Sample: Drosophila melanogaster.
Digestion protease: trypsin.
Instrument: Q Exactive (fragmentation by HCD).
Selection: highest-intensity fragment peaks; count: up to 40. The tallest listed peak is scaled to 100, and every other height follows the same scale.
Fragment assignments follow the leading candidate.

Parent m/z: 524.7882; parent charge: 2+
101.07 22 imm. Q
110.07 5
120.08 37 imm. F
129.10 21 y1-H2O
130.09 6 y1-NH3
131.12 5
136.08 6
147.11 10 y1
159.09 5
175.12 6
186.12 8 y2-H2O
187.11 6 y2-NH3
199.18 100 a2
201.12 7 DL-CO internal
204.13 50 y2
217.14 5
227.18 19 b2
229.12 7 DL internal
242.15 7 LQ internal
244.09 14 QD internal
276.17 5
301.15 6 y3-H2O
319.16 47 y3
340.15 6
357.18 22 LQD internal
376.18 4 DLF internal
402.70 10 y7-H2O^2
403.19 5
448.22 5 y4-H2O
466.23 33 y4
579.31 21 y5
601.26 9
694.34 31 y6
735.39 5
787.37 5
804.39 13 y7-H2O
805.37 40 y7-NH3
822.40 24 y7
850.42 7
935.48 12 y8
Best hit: LLQDLFN[Deamidated]GK, high
Intensity explained: 89%
Bonds covered: 8 of 8
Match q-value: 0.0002
Protein match: Heat shock 70 kDa protein cognate 4 (Hsc70-4, P11147)